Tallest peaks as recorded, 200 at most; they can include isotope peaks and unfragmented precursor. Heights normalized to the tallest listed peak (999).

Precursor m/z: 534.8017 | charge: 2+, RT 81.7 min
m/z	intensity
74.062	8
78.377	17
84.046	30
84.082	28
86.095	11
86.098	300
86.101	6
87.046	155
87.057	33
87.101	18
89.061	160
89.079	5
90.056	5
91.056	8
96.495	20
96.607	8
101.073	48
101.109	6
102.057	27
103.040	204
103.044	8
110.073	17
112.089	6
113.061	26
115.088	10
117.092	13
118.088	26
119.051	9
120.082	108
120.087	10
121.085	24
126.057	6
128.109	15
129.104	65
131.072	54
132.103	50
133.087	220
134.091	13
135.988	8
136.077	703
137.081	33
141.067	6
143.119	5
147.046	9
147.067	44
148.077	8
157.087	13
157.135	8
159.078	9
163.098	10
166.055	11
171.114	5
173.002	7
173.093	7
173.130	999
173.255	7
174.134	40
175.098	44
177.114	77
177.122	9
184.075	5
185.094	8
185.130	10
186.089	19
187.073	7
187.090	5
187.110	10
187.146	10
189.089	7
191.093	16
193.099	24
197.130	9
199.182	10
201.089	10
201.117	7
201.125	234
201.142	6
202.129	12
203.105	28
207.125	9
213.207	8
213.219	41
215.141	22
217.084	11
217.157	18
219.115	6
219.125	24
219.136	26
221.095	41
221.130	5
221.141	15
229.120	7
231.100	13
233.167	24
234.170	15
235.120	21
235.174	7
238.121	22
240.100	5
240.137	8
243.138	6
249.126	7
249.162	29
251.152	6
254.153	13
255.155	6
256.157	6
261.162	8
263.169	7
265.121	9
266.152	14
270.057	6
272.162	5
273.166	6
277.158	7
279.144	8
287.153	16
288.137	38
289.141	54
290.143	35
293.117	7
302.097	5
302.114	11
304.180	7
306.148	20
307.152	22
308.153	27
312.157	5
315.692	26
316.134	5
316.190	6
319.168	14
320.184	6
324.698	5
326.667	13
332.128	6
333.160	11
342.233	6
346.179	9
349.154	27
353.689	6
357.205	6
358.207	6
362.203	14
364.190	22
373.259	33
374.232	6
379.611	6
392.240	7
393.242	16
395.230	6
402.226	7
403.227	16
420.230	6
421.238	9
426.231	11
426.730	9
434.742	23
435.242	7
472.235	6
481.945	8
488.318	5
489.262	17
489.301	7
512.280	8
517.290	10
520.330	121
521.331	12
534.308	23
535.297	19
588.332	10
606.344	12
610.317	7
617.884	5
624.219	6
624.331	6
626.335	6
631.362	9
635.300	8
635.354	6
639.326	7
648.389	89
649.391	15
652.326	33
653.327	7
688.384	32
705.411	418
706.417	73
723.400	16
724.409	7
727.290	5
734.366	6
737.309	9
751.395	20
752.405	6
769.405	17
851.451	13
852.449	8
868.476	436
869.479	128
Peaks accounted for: 173.130 -> a2 | 136.077 -> Imm-Y | 868.476 -> y7 | 705.411 -> y6 | 86.098 -> Imm-L/I | 201.125 -> b2 | 869.479 -> y7 isotope | 520.330 -> y4 | 120.082 -> Imm-F | 648.389 -> y5 | 706.417 -> y6 isotope | 101.073 -> Imm-Q | 221.095 -> int(YG) | 174.134 -> a2 isotope | 137.081 -> Imm-Y isotope | 373.259 -> y3 | 688.384 -> y6-NH3 | 84.046 -> Imm-Q-NH3 | 249.162 -> int(LY-CO) | 349.154 -> int(YGQ) | 118.088 -> y1 | 121.085 -> Imm-F isotope | 193.099 -> int(YG-CO) | 434.742 -> y7²⁺ | 364.190 -> b3 | 186.089 -> int(GQ) | 217.157 -> y2 | 489.262 -> int(GQFR) | 649.391 -> y5 isotope | 851.451 -> y7-NH3 | 202.129 -> b2 isotope | 521.331 -> y4 isotope | 426.231 -> y7-NH3²⁺ | 333.160 -> int(GQF) | 631.362 -> y5-NH3 | 346.179 -> b3-H2O | 426.730 -> y7-NH3²⁺ isotope | 852.449 -> y7-NH3 isotope | 277.158 -> int(LY) | 435.242 -> y7²⁺ isotope | 304.180 -> int(FR) | 112.089 -> Imm-R-NH3 | 324.698 -> y5²⁺ | 187.090 -> int(GQ) isotope
Ranked matches:
- SLYGQFRVV (confidence 0.99)
Mods: none
Chemical formula: C50H77N13O13
Precursor mass error: +11.7 ppm
Intensity explained: 60%
Cleavages seen: 7 of 8
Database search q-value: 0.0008
Protein match: Protein YIPF4 (YIPF4, Q9BSR8)
Position in protein: 129-137
Taxon: Homo sapiens
Observed mass: 1067.589 Da

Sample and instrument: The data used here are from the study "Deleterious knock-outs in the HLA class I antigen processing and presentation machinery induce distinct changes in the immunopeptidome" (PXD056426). Sampled organism(s): Homo sapiens. Sample details: strain: HAP1; material: cultured cells; extract: HLA class I immunopeptides (W6/32 immunoprecipitation). Enzyme field: none; sample not digested. The mass spectrometer used was Q Exactive HF, with HCD as the fragmentation method.